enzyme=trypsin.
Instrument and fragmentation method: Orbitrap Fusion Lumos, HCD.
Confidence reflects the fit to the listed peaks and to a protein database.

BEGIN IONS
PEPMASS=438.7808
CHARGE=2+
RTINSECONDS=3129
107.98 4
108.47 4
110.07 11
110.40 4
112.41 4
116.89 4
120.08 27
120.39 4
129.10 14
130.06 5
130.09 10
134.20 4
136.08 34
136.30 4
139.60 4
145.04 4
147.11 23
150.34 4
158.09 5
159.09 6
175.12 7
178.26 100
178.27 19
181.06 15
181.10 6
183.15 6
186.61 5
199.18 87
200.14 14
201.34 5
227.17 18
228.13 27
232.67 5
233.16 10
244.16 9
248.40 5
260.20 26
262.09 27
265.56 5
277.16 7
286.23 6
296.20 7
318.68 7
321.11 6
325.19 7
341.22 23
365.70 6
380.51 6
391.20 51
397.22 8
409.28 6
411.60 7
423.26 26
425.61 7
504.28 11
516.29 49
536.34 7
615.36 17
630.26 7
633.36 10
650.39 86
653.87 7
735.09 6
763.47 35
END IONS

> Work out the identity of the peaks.
147.11 [y1+ +K], 260.20 [y2+ +I], 423.26 [y3+ +Y], 536.34 [y4+ +L], 650.39 [y5+ +N], 763.47 [y6+ +L], 227.17 [b2+ +LL], 341.22 [b3+ +N], 129.10 [y1-H2O+], 130.09 [y1-NH3+], 633.36 [y5-NH3+], 199.18 [a2+], 391.20 [int NLY], 504.28 [int LNLY], 136.08 [Imm-Y]

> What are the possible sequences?
LLNLYIK
Probability correct: 99%
Alternative assignments: none found

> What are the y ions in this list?
y1, y2, y3, y4, y5 and y6.

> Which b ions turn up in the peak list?
b2 and b3.